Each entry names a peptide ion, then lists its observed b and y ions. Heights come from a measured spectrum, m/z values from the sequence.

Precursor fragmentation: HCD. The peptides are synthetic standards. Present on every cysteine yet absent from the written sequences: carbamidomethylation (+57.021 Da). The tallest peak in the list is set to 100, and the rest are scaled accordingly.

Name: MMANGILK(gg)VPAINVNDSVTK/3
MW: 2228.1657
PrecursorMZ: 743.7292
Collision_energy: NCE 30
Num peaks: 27
147.11 6 y1
248.16 6 y2
263.09 26 b2
334.13 12 b3
347.23 2 y3
434.26 6 y4
448.17 4 b4
505.19 4 b5
549.29 4 y5
579.31 42 y11 2+
618.27 6 b6
628.85 5 y12 2+
663.33 20 y6
731.36 5 b7
749.91 3 y13 2+
762.40 15 y7
806.46 6 y14 2+
876.44 34 y8
948.53 2 y17 2+
973.50 9 b8
984.05 4 y18 2+
989.53 18 y9
1060.56 13 y10
1072.56 8 b9
1157.62 100 y11
1256.68 11 y12
1498.82 2 y13

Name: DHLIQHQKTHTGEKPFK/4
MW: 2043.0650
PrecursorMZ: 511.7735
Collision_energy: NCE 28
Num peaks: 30
147.11 21 y1
253.09 88 b2
366.18 29 b3
372.69 12 b6 2+
391.23 12 y3
403.72 29 y7 2+
413.55 8 b10 3+
436.72 8 b7 2+
447.23 17 b11 3+
466.24 8 b12 3+
479.26 25 b4
479.92 12 y12 3+
500.77 8 b8 2+
519.33 12 y4
522.61 12 y13 3+
551.95 4 b14 3+
560.31 29 y14 3+
586.82 17 y10 2+
598.00 100 y15 3+
607.32 17 b5
619.82 17 b10 2+
633.33 33 b16 3+
643.69 8 y16 3+
650.85 17 y11 2+
705.39 17 y6
719.38 21 y12 2+
744.38 8 b6
763.38 8 b13 2+
783.41 12 y13 2+
806.44 12 y7

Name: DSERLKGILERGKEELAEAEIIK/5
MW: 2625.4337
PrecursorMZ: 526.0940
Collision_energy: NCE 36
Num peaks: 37
147.11 100 y1
187.14 2 y3 2+
203.07 14 b2
244.61 4 b4 2+
260.20 82 y2
287.18 10 y5 2+
365.20 6 b6 2+
373.28 42 y3
387.22 6 y7 2+
393.71 8 b7 2+
433.25 6 b11 3+
450.25 14 b8 2+
452.25 2 b12 3+
488.21 12 b4
494.95 8 b13 3+
502.32 36 y4
506.79 6 b9 2+
537.97 16 b14 3+
573.36 68 y5
580.98 52 b15 3+
601.29 8 b5
614.35 4 y16 3+
618.67 30 b16 3+
633.36 28 y17 3+
642.35 22 b17 3+
649.36 4 b11 2+
685.37 16 b18 3+
702.40 46 y6
709.05 12 b19 3+
729.39 6 b6
741.92 4 b13 2+
752.06 10 b20 3+
773.44 28 y7
806.44 6 b14 2+
870.97 10 b15 2+
927.51 4 b16 2+
963.03 2 b17 2+

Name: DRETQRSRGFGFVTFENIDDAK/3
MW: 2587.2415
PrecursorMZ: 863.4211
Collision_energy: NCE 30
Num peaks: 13
147.11 30 y1
218.15 50 y2
333.18 25 y3
448.20 15 y4
515.26 5 b8 2+
675.33 10 y6
819.41 20 b14 2+
858.42 100 y15 2+
957.47 5 b16 2+
1014.49 10 b17 2+
1071.03 5 b18 2+
1128.54 15 b19 2+
1186.06 5 b20 2+

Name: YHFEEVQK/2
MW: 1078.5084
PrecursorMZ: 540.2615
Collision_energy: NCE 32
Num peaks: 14
147.11 19 y1
275.17 16 y2
301.13 100 b2
374.24 11 y3
448.20 18 b3
458.73 74 y7 2+
503.28 9 y4
577.24 8 b4
632.33 16 y5
706.28 27 b5
779.39 86 y6
805.35 17 b6
916.45 6 y7
933.41 4 b7

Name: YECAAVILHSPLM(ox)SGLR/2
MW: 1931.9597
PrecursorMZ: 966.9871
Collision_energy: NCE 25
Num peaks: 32
175.12 9 y1
293.11 7 b2
345.22 4 y3
432.26 6 y4
453.14 14 b3
507.26 3 y9 2+
524.18 9 b4
563.81 2 y10 2+
595.22 36 b5
620.35 4 y11 2+
669.88 12 y12 2+
692.38 2 y6
694.29 55 b6
705.40 9 y13 2+
740.92 5 y14 2+
789.43 45 y7
807.37 41 b7
820.93 33 y15 2+
876.46 85 y8
885.46 9 y16 2+
920.45 26 b8
1013.52 100 y9
1057.51 48 b9
1126.60 73 y10
1144.55 31 b10
1239.69 56 y11
1338.76 14 y12
1354.68 2 b12
1409.79 8 y13
1480.83 3 y14
1501.72 2 b13
1758.86 3 b16

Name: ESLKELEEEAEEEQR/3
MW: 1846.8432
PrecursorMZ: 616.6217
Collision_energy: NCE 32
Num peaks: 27
175.12 23 y1
217.08 5 b2
281.14 1 y4 2+
303.18 30 y2
330.17 2 b3
381.17 4 y6 2+
432.22 48 y3
458.26 4 b4
479.74 3 b8 2+
561.26 100 y4
579.78 1 b10 2+
587.30 7 b5
690.31 92 y5
700.39 8 b6
759.85 3 y12 2+
761.34 83 y6
816.39 3 y13 2+
829.43 12 b7
859.91 1 y14 2+
890.39 21 y7
958.47 15 b8
1019.43 9 y8
1087.52 6 b9
1148.47 2 y9
1158.55 3 b10
1287.60 1 b11
1390.60 1 y11

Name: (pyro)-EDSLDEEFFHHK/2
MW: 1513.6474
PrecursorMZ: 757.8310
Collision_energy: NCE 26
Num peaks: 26
147.11 34 y1
227.07 3 b2
284.17 100 y2
314.10 19 b3
421.23 70 y3
422.71 3 y6 2+
427.18 50 b4
487.23 40 y7 2+
542.21 73 b5
544.74 46 y8 2+
568.30 54 y4
601.29 25 y9 2+
644.80 40 y10 2+
671.25 35 b6
684.78 7 b11 2+
702.31 2 y11 2+
715.37 67 y5
800.29 31 b7
844.41 51 y6
947.36 10 b8
973.45 44 y7
1088.48 59 y8
1094.43 2 b9
1201.56 3 y9
1231.49 19 b10
1368.55 13 b11

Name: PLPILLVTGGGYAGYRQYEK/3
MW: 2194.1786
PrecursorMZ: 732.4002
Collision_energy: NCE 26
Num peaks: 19
147.11 2 y1
211.14 35 b2
308.20 2 b3
421.28 3 b4
534.36 4 b5
646.31 2 y11 2+
647.45 4 b6
674.82 13 y12 2+
723.38 2 y5
725.34 28 y13 2+
746.52 2 b7
774.88 33 y14 2+
831.42 31 y15 2+
887.96 43 y16 2+
943.46 2 y7
944.50 8 y17 2+
993.03 100 y18 2+
1049.57 3 y19 2+
1449.68 2 y13

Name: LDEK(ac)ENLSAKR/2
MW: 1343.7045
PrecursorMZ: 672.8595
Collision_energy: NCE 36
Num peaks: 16
175.12 41 y1
229.12 29 b2
303.21 10 y2
358.16 5 b3
374.25 14 y3
461.28 45 y4
494.28 16 y8 2+
528.27 7 b4
558.80 13 y9 2+
574.37 27 y5
616.32 14 y10 2+
688.41 72 y6
817.45 100 y7
987.56 39 y8
1116.60 26 y9
1231.63 20 y10